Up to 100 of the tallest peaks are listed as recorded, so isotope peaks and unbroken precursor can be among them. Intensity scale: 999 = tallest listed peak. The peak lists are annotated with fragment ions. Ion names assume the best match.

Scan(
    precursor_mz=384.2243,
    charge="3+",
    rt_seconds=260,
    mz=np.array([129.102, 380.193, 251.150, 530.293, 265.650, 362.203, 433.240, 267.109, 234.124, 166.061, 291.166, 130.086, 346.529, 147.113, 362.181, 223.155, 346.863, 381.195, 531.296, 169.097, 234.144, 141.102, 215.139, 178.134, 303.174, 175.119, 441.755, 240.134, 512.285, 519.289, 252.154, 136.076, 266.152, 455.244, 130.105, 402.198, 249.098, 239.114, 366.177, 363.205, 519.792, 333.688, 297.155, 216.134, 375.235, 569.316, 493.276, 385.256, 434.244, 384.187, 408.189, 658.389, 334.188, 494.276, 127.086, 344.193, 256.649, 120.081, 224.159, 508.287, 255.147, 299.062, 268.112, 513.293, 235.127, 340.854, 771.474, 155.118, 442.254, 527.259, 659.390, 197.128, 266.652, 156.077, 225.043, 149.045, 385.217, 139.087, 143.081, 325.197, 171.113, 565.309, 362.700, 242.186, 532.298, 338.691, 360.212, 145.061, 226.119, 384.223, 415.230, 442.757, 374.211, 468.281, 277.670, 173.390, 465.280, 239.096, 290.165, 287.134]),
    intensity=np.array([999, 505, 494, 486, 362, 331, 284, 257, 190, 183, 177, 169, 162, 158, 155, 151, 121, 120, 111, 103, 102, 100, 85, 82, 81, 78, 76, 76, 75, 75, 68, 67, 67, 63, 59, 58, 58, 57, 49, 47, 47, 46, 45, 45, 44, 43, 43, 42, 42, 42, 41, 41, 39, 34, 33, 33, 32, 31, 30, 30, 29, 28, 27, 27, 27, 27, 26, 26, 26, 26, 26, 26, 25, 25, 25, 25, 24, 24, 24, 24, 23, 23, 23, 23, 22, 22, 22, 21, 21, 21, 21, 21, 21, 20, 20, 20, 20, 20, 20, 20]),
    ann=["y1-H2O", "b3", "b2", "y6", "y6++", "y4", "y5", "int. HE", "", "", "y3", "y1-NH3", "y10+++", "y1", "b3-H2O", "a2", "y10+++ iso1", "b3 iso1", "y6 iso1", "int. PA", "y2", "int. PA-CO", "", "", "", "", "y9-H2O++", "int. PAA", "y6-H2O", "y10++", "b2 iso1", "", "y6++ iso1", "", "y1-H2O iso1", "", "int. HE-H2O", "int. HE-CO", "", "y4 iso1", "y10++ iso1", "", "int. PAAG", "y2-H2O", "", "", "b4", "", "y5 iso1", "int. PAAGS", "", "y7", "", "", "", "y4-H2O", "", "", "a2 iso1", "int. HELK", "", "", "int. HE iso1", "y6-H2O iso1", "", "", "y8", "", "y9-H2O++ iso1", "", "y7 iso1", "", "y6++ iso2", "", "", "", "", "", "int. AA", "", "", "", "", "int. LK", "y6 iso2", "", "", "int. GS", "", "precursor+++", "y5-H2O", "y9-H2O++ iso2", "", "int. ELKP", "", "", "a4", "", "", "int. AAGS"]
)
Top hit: LHELKPAAGSK
Estimated confidence: high
Modified residues: none
Matched intensity: 78%
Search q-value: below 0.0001
Precursor neutral mass: 1149.651 Da
Stretches of unproven order: none

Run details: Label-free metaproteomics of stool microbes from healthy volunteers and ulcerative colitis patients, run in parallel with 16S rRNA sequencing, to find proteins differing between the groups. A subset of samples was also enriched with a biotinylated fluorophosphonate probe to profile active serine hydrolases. Conditions of this sample: organism: human gut microbiota; material: fecal microbes (stool). Proteins were digested with trypsin. Setup: Orbitrap Fusion, HCD.